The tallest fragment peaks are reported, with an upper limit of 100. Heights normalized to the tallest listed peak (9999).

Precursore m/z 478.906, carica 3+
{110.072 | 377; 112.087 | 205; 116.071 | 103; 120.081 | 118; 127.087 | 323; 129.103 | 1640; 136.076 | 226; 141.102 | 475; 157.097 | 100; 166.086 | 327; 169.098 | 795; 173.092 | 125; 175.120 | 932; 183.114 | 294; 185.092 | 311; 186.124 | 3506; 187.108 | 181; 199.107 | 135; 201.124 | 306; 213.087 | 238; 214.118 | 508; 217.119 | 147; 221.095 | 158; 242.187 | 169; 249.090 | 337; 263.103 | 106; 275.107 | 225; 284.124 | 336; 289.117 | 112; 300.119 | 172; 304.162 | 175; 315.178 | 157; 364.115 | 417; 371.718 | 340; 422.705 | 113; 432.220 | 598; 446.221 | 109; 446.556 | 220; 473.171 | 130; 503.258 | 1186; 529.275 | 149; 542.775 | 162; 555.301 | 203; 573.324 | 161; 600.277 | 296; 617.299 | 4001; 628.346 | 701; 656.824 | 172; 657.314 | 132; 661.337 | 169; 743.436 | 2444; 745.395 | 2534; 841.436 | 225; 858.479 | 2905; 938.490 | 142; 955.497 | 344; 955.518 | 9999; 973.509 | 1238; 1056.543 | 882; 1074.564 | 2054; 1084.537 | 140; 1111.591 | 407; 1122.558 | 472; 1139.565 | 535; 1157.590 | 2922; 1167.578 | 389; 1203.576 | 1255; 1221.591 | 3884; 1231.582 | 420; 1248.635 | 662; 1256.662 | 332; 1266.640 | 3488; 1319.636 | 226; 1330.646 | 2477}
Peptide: NVM[+15.9949]TDLKNAQER
Reliability: 0.99
Formula: C57H99N19O22S; Calculated mass: 1433.6933 Da; Matched intensity: 49%; Backbone bonds with an ion: 10 of 11; Source protein: Transmembrane protein 18 (TMEM18, Q96B42); Protein positions: 118-129; Protein's organism: Homo sapiens; Precursor neutral mass: 1433.696 Da; Order taken from the database: N1-V2
Labelled peaks: 112.087 R-NH3 immonium | 175.120 y1 | 186.124 a2 | 214.118 b2 | 221.095 int M[+15.9949]T-CO | 242.187 int LK | 249.090 int M[+15.9949]T | 304.162 y2 | 364.115 int M[+15.9949]TD | 432.220 y3 | 503.258 y4 | 529.275 y9-NH3 2+ | 600.277 y5-NH3 | 617.299 y5 | 745.395 y6 | 858.479 y7 | 955.497 y8-H2O | 973.509 y8 | 1056.543 y9-H2O | 1074.564 y9 | 1157.590 y10-CH4SO | 1203.576 y10-H2O | 1221.591 y10 | 1256.662 y11-CH4SO

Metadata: Sample species: Homo sapiens. Sample conditions: extract: MHC class I immunoprecipitated peptides. These are peptides measured without any protease digest. Run on orbitrap.